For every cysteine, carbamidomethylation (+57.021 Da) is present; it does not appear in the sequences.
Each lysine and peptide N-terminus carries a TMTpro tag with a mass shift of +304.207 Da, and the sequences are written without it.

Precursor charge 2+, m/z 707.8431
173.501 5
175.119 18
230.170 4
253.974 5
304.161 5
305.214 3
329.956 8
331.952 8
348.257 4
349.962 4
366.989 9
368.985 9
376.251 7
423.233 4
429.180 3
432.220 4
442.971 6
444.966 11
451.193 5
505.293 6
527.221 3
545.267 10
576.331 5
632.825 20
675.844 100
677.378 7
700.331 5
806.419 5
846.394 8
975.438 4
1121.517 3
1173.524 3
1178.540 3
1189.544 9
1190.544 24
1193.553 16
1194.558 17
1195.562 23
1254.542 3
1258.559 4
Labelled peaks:
y1 175.119
y2 304.161
y3 451.193
b1 376.251
b2 505.293
b3 576.331
b4 677.378
b5 806.419
y5-CH4SO 545.267
y8-CH4SO 846.394
y9-CH4SO 975.438
a1 348.257
parent-CH4SO++ 675.844
tag ion 305.214
Ranking:
1. AEATESAM[Oxidation]ER, almost certain
Mods: oxidation on M8 | Formula: C50[13C]7H96N14[15N]2O23S | Error: -1.0 ppm | Backbone bonds with an ion: 8 of 9 | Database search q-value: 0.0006 | Source protein: Heterogeneous nuclear ribonucleoproteins A2/B1 (Hnrnpa2b1, A0ABK0KZ59) | Protein positions: 407-416 | Protein's organism: Rattus norvegicus | Precursor neutral mass: 1413.672 Da | Stretches of unproven order: S6-A7

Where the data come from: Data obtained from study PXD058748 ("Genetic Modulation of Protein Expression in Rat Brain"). In terms of species, the sample is from Rattus norvegicus. Recorded for this sample: material: whole brain. The peptides result from digestion with trypsin. MS instrument: Orbitrap Fusion | fragmentation: HCD.